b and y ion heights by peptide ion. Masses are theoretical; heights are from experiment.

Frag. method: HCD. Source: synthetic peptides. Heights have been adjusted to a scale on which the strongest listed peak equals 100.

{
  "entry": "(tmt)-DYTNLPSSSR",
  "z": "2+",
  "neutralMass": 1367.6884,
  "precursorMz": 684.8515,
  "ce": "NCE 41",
  "mz": [175.119, 262.151, 345.197, 349.183, 436.215, 508.260, 533.268, 609.308, 646.352, 723.351, 760.395, 836.435, 861.442, 933.488, 1020.520, 1024.506],
  "intensity": [44, 10, 64, 8, 4, 26, 35, 30, 14, 100, 10, 33, 11, 1, 2, 41],
  "ann": ["y1", "y2", "b1", "y3", "y4", "b2", "y5", "b3", "y6", "b4", "y7", "b5", "y8", "b6", "b7", "y9"]
}

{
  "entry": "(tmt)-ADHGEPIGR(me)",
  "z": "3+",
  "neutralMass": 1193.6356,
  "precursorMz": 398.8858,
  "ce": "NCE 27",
  "mz": [189.135, 228.650, 246.156, 277.150, 305.661, 359.240, 370.182, 390.212, 416.234, 456.293, 553.293, 585.336, 610.315, 642.357, 739.357],
  "intensity": [9, 27, 12, 51, 53, 12, 52, 5, 40, 100, 6, 7, 5, 16, 8],
  "ann": ["y1", "y4++", "y2", "b3++", "b4++", "y3", "b5++", "y7++", "b2", "y4", "b3", "y5", "b4", "y6", "b5"]
}

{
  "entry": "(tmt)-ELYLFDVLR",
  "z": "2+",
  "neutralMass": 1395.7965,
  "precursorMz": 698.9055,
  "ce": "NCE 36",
  "mz": [175.119, 288.203, 359.213, 387.271, 472.297, 502.298, 635.360, 649.367, 748.444, 762.451, 895.513, 925.514, 1010.540, 1038.598, 1109.608, 1222.692],
  "intensity": [79, 8, 41, 91, 29, 6, 47, 8, 44, 10, 12, 18, 100, 28, 19, 9],
  "ann": ["y1", "y2", "b1", "y3", "b2", "y4", "b3", "y5", "b4", "y6", "b5", "y7", "b6", "y8", "b7", "b8"]
}

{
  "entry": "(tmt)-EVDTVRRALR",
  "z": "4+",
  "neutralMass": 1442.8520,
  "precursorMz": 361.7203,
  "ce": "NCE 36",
  "mz": [175.119, 257.508, 258.174, 288.203, 291.191, 329.533, 336.225, 359.213, 362.556, 385.759, 436.283, 458.281, 493.796, 515.341, 543.331, 573.308, 674.356, 773.424],
  "intensity": [51, 2, 7, 11, 40, 2, 3, 100, 6, 2, 5, 31, 3, 2, 4, 57, 4, 2],
  "ann": ["y1", "y6+++", "y4++", "y2", "y7+++", "y8+++", "y5++", "b1", "y9+++", "y6++", "y7++", "b2", "y8++", "y4", "y9++", "b3", "b4", "b5"]
}

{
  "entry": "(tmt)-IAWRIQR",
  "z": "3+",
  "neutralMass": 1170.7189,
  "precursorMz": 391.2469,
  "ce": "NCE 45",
  "mz": [175.119, 286.685, 303.178, 343.254, 378.740, 379.725, 414.291, 415.243, 416.262, 499.311, 600.371],
  "intensity": [100, 8, 28, 98, 5, 2, 71, 7, 38, 4, 10],
  "ann": ["y1", "y4++", "y2", "b1", "b4++", "y5++", "b2", "y6++", "y3", "b6++", "b3"]
}

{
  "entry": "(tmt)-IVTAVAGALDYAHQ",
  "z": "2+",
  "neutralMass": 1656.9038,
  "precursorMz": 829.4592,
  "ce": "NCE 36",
  "mz": [147.076, 284.135, 343.254, 355.172, 442.323, 518.236, 543.370, 614.407, 633.263, 713.476, 746.347, 756.425, 784.513, 817.384, 841.534, 912.572, 945.442, 1025.656, 1140.683, 1216.596, 1303.746, 1315.664, 1374.783],
  "intensity": [30, 100, 42, 18, 30, 12, 22, 52, 8, 68, 4, 8, 47, 4, 31, 43, 6, 13, 52, 3, 18, 3, 17],
  "ann": ["y1", "y2", "b1", "y3", "b2", "y4", "b3", "b4", "y5", "b5", "y6", "b13++", "b6", "y7", "b7", "b8", "y9", "b9", "b10", "y12", "b11", "y13", "b12"]
}

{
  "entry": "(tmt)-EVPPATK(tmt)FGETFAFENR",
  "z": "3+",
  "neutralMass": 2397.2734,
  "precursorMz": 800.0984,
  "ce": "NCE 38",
  "mz": [175.119, 289.162, 359.213, 418.204, 458.281, 555.334, 565.273, 591.368, 636.310, 664.903, 693.413, 723.424, 757.935, 783.378, 787.912, 808.458, 824.472, 838.436, 873.954, 881.993, 884.426, 917.511, 922.481, 971.007, 991.045, 1013.469, 1020.541, 1055.567, 1070.490, 1112.588, 1217.559, 1843.954],
  "intensity": [19, 36, 100, 3, 76, 5, 4, 13, 5, 7, 3, 4, 10, 5, 4, 9, 2, 7, 5, 7, 10, 10, 18, 62, 3, 2, 7, 4, 9, 4, 7, 1],
  "ann": ["y1", "y2", "b1", "y3", "b2", "b3", "y4", "b7++", "y5", "b8++", "b9++", "b5", "b10++", "y6", "y11++", "b11++", "b6", "y12++", "y13++", "b12++", "y7", "b13++", "y14++", "y15++", "b14++", "y8", "y16++", "b15++", "y9", "b16++", "y10", "y14"]
}

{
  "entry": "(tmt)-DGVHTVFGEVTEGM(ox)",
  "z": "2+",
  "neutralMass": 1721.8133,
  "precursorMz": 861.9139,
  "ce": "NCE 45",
  "mz": [166.053, 223.075, 345.197, 402.219, 493.269, 501.287, 521.780, 586.301, 638.346, 739.394, 838.462, 985.530, 1042.552],
  "intensity": [31, 26, 21, 41, 3, 100, 5, 3, 32, 12, 4, 1, 2],
  "ann": ["y1", "y2", "b1", "b2", "b7++", "b3", "b8++", "b9++", "b4", "b5", "b6", "b7", "b8"]
}

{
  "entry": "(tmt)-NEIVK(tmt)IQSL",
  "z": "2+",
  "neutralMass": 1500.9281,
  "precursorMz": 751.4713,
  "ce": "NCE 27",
  "mz": [219.134, 344.213, 347.193, 460.277, 473.256, 521.837, 578.379, 586.340, 642.408, 685.408, 685.924, 817.534, 916.603, 1029.687, 1042.666, 1155.750, 1158.729],
  "intensity": [2, 17, 3, 1, 33, 36, 59, 24, 100, 20, 57, 13, 13, 10, 3, 2, 4],
  "ann": ["y2", "b1", "y3", "y4", "b2", "b5++", "b6++", "b3", "b7++", "b4", "b8++", "y5", "y6", "y7", "b5", "b6", "y8"]
}

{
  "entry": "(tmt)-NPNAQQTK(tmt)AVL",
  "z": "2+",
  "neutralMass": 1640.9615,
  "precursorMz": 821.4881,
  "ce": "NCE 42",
  "mz": [231.170, 344.213, 441.266, 555.309, 626.346, 659.465, 670.888, 706.407, 754.405, 755.941, 760.513, 882.463, 888.572, 983.511, 1016.630, 1087.667, 1201.710, 1298.763],
  "intensity": [7, 100, 8, 16, 12, 11, 16, 11, 11, 3, 11, 8, 6, 4, 4, 3, 2, 8],
  "ann": ["y2", "b1", "b2", "b3", "b4", "y4", "b8++", "b9++", "b5", "b10++", "y5", "b6", "y6", "b7", "y7", "y8", "y9", "y10"]
}

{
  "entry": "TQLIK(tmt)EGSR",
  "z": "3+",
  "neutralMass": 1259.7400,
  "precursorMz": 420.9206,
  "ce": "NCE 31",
  "mz": [175.119, 230.114, 319.172, 343.198, 403.240, 448.215, 459.782, 516.324, 580.353],
  "intensity": [9, 25, 10, 5, 30, 7, 43, 100, 7],
  "ann": ["y1", "b2", "y3", "b3", "y5++", "y4", "y6++", "y7++", "y8++"]
}

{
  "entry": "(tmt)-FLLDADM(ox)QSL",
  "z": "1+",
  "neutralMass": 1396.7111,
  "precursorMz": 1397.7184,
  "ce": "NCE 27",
  "mz": [377.239, 490.323, 603.407, 718.434, 789.471, 795.319, 904.498, 908.403, 1021.487, 1051.533, 1179.592, 1266.624],
  "intensity": [15, 23, 38, 100, 30, 2, 90, 3, 4, 17, 30, 20],
  "ann": ["b1", "b2", "b3", "b4", "b5", "y7", "b6", "y8", "y9", "b7", "b8", "b9"]
}